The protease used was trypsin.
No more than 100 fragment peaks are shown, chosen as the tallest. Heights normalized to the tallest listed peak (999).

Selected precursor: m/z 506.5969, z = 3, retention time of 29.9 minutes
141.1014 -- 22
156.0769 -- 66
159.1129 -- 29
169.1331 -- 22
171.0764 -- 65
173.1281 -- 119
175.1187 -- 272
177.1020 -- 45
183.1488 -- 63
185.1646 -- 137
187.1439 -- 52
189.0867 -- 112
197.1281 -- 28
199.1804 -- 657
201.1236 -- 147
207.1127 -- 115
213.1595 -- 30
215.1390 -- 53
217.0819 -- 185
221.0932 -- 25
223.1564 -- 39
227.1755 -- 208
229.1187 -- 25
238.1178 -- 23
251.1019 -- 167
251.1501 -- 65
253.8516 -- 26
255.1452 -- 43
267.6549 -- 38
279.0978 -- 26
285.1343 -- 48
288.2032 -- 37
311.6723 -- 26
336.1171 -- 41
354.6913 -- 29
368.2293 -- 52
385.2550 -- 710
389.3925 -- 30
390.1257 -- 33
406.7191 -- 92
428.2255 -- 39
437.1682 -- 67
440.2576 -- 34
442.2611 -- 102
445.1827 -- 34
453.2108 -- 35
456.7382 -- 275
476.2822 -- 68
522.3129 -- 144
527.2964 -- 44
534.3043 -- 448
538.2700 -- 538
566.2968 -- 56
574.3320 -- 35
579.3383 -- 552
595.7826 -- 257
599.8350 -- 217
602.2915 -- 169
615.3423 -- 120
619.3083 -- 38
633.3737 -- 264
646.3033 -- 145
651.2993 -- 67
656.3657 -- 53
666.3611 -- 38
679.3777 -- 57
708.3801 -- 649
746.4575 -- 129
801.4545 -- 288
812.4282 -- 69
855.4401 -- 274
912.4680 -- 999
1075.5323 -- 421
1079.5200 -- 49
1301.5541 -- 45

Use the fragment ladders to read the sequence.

The 3+ precursor at m/z 506.5969 corresponds to a neutral mass of 1516.769 Da.

The y series is read from the C-terminus and starts from water plus a proton (19.018):
y1 175.1187: +156.1009 = R
y2 288.2032: +113.0845 = L/I
y3 385.2550: +97.0518 = P
y4 522.3129: +137.0579 = H
y5 579.3383: +57.0254 = G
y6 708.3801: +129.0418 = E
y7 855.4401: +147.0600 = F
y8 912.4680: +57.0279 = G
y9 1075.5323: +163.0643 = Y
Delta (MH+ - last y): 442.24 = a gap of unknown composition

So far the sequence reads <gap 442.24>YGFEGHPLR, with masses in place of the unread parts. L stands for leucine or isoleucine, which have the same mass.

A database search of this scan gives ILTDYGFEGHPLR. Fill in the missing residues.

442.24 = ILTD (calculated 442.243)
Whole peptide: calculated 1516.767 Da, measured 1516.769.

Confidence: 0.99
Peaks accounted for: 175.1187 -> y1+ | 288.2032 -> y2+ | 385.2550 -> y3+ | 522.3129 -> y4+ | 579.3383 -> y5+ | 708.3801 -> y6+ | 354.6913 -> y6++ | 855.4401 -> y7+ | 428.2255 -> y7++ | 912.4680 -> y8+ | 456.7382 -> y8++ | 1075.5323 -> y9+ | 538.2700 -> y9++ | 595.7826 -> y10++ | 646.3033 -> y11++ | 227.1755 -> b2+ | 368.2293 -> y3-NH3+ | 199.1804 -> a2+ | 187.1439 -> int(LT-CO) | 189.0867 -> int(TD-CO) | 197.1281 -> int(LT-H2O) | 215.1390 -> int(LT) | 217.0819 -> int(TD) | 221.0932 -> int(YG) | 251.1019 -> int(DY-CO) | 279.0978 -> int(DY) | 336.1171 -> int(DYG) | 437.1682 -> int(TDYG)